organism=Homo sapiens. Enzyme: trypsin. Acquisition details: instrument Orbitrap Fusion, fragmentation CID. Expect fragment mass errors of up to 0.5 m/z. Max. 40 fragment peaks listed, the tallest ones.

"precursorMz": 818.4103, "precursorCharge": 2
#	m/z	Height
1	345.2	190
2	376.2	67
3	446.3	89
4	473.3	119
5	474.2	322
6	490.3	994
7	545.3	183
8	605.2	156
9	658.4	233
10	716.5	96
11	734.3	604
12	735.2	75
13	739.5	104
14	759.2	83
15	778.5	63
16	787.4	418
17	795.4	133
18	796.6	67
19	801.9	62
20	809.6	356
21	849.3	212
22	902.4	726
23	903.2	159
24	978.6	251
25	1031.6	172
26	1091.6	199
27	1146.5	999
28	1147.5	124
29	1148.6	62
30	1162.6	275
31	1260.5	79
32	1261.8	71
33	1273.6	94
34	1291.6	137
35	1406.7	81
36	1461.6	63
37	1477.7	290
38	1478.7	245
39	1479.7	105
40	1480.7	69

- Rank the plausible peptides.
  (tmt)-DEALEDEDNK(tmt) (confidence 99%)

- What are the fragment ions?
  1146.5	b8
490.3	y2
902.4	b6
734.3	y4
787.4	b5
809.6	precursor-H2O++
474.2	b2
1162.6	y8
978.6	y6
658.4	b4
849.3	y5
1091.6	y7
345.2	b1
545.3	b3
1031.6	b7
903.2	b6 iso1
605.2	y3
1291.6	y9
1147.5	b8 iso1
473.3	y2-NH3
1273.6	y9-H2O
446.3	a2
1260.5	b9
735.2	y4 iso1
376.2	y1

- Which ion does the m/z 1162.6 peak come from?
  Ion y8 is the peak at m/z 1162.6: the last 8 residues (ALEDEDNK), charge 1+.